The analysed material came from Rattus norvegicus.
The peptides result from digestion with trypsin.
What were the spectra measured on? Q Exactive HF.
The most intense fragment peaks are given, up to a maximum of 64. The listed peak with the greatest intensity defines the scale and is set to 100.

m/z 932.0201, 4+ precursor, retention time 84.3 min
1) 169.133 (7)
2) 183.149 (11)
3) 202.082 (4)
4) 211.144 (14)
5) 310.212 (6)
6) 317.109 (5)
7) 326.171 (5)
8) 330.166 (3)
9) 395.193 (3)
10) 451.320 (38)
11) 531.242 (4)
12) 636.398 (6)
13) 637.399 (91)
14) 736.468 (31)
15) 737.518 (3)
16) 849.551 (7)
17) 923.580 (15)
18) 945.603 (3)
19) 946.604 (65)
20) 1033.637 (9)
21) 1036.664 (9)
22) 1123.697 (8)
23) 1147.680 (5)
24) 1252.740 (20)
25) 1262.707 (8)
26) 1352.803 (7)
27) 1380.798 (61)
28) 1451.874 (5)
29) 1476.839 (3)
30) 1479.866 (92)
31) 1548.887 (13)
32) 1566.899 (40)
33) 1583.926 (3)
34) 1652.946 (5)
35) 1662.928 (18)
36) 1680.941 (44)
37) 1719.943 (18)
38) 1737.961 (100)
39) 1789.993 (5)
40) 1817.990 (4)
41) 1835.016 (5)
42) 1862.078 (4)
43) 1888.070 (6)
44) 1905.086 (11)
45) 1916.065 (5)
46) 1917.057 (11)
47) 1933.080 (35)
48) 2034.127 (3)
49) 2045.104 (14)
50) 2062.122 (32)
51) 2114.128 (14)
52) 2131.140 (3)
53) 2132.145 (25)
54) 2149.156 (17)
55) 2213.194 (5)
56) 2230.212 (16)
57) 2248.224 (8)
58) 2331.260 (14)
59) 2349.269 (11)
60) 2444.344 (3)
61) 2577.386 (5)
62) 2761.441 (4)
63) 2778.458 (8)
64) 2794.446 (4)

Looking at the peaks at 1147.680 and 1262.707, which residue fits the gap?
Spacing 115.027 -> aspartate (D), residue mass 115.027.

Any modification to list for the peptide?
Yes; a TMTpro tag on the N-terminus, a TMTpro tag on K1 and a TMTpro tag on K26.

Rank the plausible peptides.
1. (+304.21)-K(+304.21)ADLSEQVSNGPVESVTLDNSPLVWK(+304.21) - 0.99

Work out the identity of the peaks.
1737.961 is b(11), 1479.866 is b(8), 637.399 is y(2), 946.604 is y(5), 1380.798 is b(7), 1680.941 is b(10), 1566.899 is b(9), 451.320 is y(1), 736.468 is y(3), 2132.145 is b(15)-H2O, 1252.740 is b(6), 1662.928 is y(12), 1719.943 is b(11)-H2O, 923.580 is b(3), 211.144 is int(PL), 1548.887 is b(9)-H2O, 183.149 is int(PL-CO), 1917.057 is b(13)-NH3, 1033.637 is y(6), 1036.664 is b(4), 1262.707 is y(8), 1123.697 is b(5), 849.551 is y(4), 1352.803 is a(7), 310.212 is int(PLV), 1451.874 is a(8), 1147.680 is y(7), 1835.016 is b(12), 1652.946 is a(10), 1916.065 is b(13)-H2O, 326.171 is int(PVE), 317.109 is int(DNS), 202.082 is int(SN), 1817.990 is b(12)-NH3, 2761.441 is b(21)-H2O, 737.518 is b(1), 1476.839 is y(10), 330.166 is int(LSE)

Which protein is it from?
Striatin 4 (Strn4, A0A8I6AK86), residues 146 to 171; number of other genes with the same peptide: 1.

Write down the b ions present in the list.
b1, b3, b4, b5, b6, b7, b8, b9, b10, b11 and b12.

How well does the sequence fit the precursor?
Compared with the calculated m/z (932.0199), the error amounts to +0.2 ppm.

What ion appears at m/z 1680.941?
The peak at m/z 1680.941 is assigned to b(10), which represents the first 10 residues (KADLSEQVSN), charge 1+.